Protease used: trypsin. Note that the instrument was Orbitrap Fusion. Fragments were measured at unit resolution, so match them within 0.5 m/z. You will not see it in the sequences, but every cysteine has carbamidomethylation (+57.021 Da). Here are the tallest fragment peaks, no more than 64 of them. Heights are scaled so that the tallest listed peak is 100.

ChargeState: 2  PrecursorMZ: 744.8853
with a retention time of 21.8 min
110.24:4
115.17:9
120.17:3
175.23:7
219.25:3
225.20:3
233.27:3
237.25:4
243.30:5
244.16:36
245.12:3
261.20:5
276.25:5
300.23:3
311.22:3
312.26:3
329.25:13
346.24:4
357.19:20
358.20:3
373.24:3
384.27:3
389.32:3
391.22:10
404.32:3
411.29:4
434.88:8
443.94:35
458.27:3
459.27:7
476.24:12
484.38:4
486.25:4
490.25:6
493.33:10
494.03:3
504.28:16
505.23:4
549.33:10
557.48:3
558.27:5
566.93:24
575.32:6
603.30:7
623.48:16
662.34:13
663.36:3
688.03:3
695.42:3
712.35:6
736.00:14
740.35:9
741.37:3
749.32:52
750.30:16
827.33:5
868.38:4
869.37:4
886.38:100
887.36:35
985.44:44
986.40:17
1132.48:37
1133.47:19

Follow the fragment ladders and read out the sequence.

Precursor m/z 744.8853 at 2+ works out to 1487.756 Da neutral mass.

Reading from the C-terminal end, the y series starts at water plus a proton (19.018):
y1 175.23: +156.21 = R
y2 276.25: +101.02 = T
y3 389.32: +113.07 = L/I
y4 549.33: +160.01 = C(+57.02)
y5 662.34: +113.01 = L/I
y6 749.32: +86.98 = S
y7 886.38: +137.06 = H
y8 985.44: +99.06 = V
y9 1132.48: +147.04 = F
Remainder from the last y ion to MH+: 356.28 = a stretch that the mass alone does not identify

With a proton (1.007) as the starting point, the b ladder from the N-terminus reads:
b? 115.17: +114.16 = perhaps N, or G + G
b? 244.16: +128.99 = E
b? 357.19: +113.03 = L/I
b? 504.28: +147.09 = F
b? 603.30: +99.02 = V
b? 740.35: +137.05 = H
b? 827.33: +86.98 = S

These steps get as far as [gap 114.16]ELFVHSLCLTR, leaving the gaps open. L stands for leucine or isoleucine, which have the same mass.

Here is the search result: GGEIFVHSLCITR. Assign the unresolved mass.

GG weighs 114.043, for the gap of 114.16.
Total: 1487.755 Da calculated, 1487.756 Da from the precursor.

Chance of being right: 99%
Fragment matches:
110.24 → imm(H)
115.17 → b2
120.17 → imm(F)
175.23 → y1
244.16 → b3
276.25 → y2
329.25 → a4
357.19 → b4
358.20 → b4 M+1
389.32 → y3
434.88 → y7-H2O²⁺
443.94 → y7²⁺
476.24 → a5
486.25 → b5-H2O
493.33 → y8²⁺
504.28 → b5
505.23 → b5 M+1
549.33 → y4
566.93 → y9²⁺
575.32 → a6
603.30 → b6
623.48 → y10²⁺
662.34 → y5
663.36 → y5 M+1
688.03 → y11²⁺
712.35 → a7
736.00 → prec-H2O²⁺
740.35 → b7
741.37 → b7 M+1
749.32 → y6
750.30 → y6 M+1
827.33 → b8
868.38 → y7-H2O
869.37 → y7-NH3
886.38 → y7
887.36 → y7 M+1
985.44 → y8
986.40 → y8 M+1
1132.48 → y9
1133.47 → y9 M+1